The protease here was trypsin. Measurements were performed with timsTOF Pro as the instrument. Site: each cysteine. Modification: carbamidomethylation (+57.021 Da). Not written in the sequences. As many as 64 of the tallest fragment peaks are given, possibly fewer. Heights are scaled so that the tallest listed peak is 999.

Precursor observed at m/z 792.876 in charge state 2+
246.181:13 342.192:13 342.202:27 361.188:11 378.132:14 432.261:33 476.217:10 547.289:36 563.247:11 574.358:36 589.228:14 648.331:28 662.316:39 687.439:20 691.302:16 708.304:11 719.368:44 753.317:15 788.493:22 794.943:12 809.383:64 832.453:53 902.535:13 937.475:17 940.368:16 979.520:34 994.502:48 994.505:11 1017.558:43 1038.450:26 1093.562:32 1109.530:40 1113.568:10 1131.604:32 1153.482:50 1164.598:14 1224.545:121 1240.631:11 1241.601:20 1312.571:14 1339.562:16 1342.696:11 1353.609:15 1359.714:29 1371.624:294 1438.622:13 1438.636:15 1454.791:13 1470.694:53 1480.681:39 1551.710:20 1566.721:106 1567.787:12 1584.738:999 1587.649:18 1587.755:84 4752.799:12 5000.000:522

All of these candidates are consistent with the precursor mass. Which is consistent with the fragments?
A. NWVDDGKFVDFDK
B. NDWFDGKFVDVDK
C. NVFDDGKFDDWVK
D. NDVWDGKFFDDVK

Candidate C, NVFDDGKFDDWVK.

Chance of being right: 0.99
Peak identities:
mz,ion
246.181,y2 +VK
432.261,y3 +W
547.289,y4 +D
662.316,y5 +D
809.383,y6 +F
937.475,y7 +K
994.502,y8 +G
1109.530,y9 +D
1224.545,y10 +D
1371.624,y11 +F
1470.694,y12 +V
361.188,b3 +NVF
476.217,b4 +D
1038.450,b9
1153.482,b10 +D
1339.562,b11 +W
1438.622,b12 +V
1353.609,y11-H2O
1584.738,precursor
378.132,internal FDD